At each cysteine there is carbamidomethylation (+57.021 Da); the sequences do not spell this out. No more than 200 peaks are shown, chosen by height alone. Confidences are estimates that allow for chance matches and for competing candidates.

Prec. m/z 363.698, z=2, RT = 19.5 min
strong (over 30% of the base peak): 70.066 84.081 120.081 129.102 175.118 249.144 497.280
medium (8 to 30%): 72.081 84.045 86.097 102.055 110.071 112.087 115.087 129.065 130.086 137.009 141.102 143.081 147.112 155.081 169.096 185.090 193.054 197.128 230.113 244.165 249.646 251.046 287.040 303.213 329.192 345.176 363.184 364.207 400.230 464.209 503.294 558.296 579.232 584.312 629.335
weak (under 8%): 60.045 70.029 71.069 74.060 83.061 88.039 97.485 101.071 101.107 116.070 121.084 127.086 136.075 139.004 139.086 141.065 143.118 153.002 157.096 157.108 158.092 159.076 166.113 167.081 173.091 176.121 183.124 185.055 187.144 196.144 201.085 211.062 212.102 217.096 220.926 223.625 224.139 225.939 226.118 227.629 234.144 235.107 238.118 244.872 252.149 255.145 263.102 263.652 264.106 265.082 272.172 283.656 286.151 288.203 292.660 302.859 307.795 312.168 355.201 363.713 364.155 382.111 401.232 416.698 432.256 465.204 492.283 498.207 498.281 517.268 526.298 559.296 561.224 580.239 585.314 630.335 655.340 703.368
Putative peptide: AASPAGPR
Estimated confidence: near certain, 99%
Molecular formula: C30H51N11O10; Monoisotopic mass: 725.3820 Da; Explained intensity: 34%; Bond coverage: 6 of 7; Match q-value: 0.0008; Order not shown by the fragments: none
Identified fragments:
60.045	S immonium
70.066	P immonium
71.069	P immonium 13C
112.087	R-NH3 immonium
115.087	a2
143.081	b2
157.108	y1-H2O
158.092	y1-NH3
175.118	y1
176.121	y1 13C
212.102	b3-H2O
226.118	internal PAG
230.113	b3
249.144	y5²⁺
249.646	y5²⁺ 13C
255.145	y2-NH3
272.172	y2
283.656	y6-H2O²⁺
292.660	y6²⁺
312.168	y3-NH3
329.192	y3
400.230	y4
401.232	y4 13C
497.280	y5
498.281	y5 13C
584.312	y6
585.314	y6 13C

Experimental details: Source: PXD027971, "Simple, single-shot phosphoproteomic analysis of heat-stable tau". The study covers Macaca mulatta and Rattus norvegicus. Sample details: material: dorsolateral prefrontal cortex; time: 15.5 years of age; age group: young; extract: heat-stable fraction, total lysate (unenriched). Enzyme: trypsin. MS used: Q Exactive.